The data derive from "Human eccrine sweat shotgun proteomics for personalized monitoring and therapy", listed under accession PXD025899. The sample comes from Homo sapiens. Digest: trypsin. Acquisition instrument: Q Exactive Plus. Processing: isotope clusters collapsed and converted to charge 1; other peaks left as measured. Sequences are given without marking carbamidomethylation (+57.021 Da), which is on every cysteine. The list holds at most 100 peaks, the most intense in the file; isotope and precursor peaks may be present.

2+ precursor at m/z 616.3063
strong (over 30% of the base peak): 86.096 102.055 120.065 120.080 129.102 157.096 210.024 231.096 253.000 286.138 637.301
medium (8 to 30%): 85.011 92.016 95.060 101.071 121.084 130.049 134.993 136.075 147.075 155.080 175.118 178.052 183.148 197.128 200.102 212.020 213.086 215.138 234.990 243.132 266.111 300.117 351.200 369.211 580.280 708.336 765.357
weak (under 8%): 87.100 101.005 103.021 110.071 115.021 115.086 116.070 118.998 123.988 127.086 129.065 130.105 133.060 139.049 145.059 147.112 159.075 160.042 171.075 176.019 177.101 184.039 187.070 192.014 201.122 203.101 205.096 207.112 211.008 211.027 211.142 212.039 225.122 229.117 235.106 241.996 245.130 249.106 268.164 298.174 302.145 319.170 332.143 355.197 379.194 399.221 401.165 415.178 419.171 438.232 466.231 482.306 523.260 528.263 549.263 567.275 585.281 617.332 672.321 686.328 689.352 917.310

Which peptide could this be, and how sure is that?
GVEIEGPLSTET (prob. 99%)

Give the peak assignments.
immonium L/I at 86.096; immonium L/I isotope at 87.100; y1-H2O at 102.055; y1 at 120.065; a2 at 129.102; a2 isotope at 130.105; b2 at 157.096; y2-H2O at 231.096; y2 at 249.106; GPL internal at 268.164; b3 at 286.138; PLS internal at 298.174; y3-H2O at 332.143; GPLS internal at 355.197; b4 at 399.221; y4-H2O at 419.171; b5 at 528.263; b6-H2O at 567.275; b6 at 585.281; y7-H2O at 686.328